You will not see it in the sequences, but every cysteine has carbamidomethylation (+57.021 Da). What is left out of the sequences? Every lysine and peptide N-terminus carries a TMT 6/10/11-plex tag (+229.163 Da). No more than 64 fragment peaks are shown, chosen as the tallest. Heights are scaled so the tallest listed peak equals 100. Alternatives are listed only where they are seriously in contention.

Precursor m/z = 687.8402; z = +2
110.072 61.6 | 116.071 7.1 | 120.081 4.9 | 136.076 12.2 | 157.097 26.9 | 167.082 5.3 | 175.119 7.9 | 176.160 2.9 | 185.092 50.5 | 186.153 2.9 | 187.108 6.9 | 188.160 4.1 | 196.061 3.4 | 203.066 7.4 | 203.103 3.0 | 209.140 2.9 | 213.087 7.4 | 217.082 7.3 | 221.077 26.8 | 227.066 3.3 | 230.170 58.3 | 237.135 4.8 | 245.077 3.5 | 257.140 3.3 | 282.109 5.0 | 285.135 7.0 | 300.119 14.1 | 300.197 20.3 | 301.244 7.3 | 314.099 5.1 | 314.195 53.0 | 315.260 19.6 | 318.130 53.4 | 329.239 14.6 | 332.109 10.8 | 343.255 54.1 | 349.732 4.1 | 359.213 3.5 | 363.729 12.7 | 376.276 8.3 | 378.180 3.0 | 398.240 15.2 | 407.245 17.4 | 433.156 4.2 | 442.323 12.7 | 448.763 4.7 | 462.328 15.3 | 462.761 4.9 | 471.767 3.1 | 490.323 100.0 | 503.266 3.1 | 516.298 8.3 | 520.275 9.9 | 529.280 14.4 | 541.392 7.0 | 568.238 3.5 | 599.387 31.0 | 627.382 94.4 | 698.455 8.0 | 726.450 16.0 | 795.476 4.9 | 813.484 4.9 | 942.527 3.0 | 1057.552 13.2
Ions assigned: y2 (221.08) | y3 (318.13) | y4 (433.16) | b1 (343.26) | b2 (490.32) | b3 (627.38) | b4 (726.45) | b5 (813.48) | b5^2 (407.25) | b6 (942.53) | b6^2 (471.77) | b7 (1057.55) | b7^2 (529.28) | y2-H2O (203.07) | y3-H2O (300.12) | b5-H2O (795.48) | b5-H2O^2 (398.24) | b6-H2O^2 (462.76) | b7-H2O^2 (520.28) | a1 (315.26) | a2 (462.33) | a3 (599.39) | a4 (698.46) | int. PS-CO (157.10) | int. PS-H2O (167.08) | int. PS (185.09) | int. VS (187.11) | int. HV-CO (209.14) | int. DP (213.09) | int. SE (217.08) | int. ED-H2O (227.07) | int. HV (237.14) | int. ED (245.08) | int. FH-CO (257.14) | int. FH (285.14) | int. SED-H2O (314.10) | int. SED (332.11) | H immonium (110.07) | F immonium (120.08) | tag ion (230.17)
Call: LFHVSEDPSD - 0.99
Molecular formula: C58[13C]4H92N13[15N]O21 | Mass error: -0.5 ppm | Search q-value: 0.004 | Precursor neutral mass: 1373.666 Da | Order not fixed by the main ion series: S9-D10

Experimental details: The specimen is from Mus musculus. Protease: trypsin. Instrument = Q Exactive; fragmentation = HCD.